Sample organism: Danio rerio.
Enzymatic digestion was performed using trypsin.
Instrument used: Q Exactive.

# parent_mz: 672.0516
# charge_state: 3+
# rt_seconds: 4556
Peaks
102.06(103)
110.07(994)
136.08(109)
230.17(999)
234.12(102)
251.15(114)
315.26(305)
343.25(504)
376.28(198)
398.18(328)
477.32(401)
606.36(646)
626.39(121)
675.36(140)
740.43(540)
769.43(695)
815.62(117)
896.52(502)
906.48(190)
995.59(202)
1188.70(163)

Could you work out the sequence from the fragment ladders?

For precursor m/z 672.0516 and charge 3+: neutral mass 2013.133 Da.

y-ion series, C-terminus onward, starting at 19.018 (water plus a proton):
y1 376.28: +357.26 = K(+229.16)
y2 477.32: +101.04 = T
y3 606.36: +129.04 = E
y4 769.43: +163.07 = Y
y5 906.48: +137.05 = H
Going from the last y ion to the whole peptide (MH+): 1107.66 = a gap, left open

b series, read from the N-terminus, starting from a proton (1.007):
b1 343.25: +342.24 = L/I with the terminal +229.16
b3 626.39: +283.14 = a gap that could be P + W
b4 740.43: +114.04 = N
b(n) 896.52: +156.09 = a gap that could be R, or G + V
b(n) 995.59: +99.07 = V

Given the precursor mass, the b ion at 995.59 and the y ion at 906.48 break bonds that are 113.08 apart: L/I

From these steps alone: [TMT6plex]-L<283.14>N<156.09>VLHYETK[TMT6plex]. Any L could be I.

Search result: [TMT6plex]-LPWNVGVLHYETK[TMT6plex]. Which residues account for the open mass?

PW weighs 283.132, for the gap of 283.14.
VG weighs 156.090, for the gap of 156.09.
Peptide mass: 2013.145 Da (calculated).

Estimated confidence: 99%
Assigned peaks:
230.17: whole tag
110.07: imm(H)
769.43: y4
606.36: y3
740.43: b4
343.25: b1
896.52: b6
477.32: y2
398.18: internal PWN
315.26: a1
995.59: b7
376.28: y1
906.48: y5
626.39: b3
251.15: internal LH
136.08: imm(Y)
102.06: imm(E)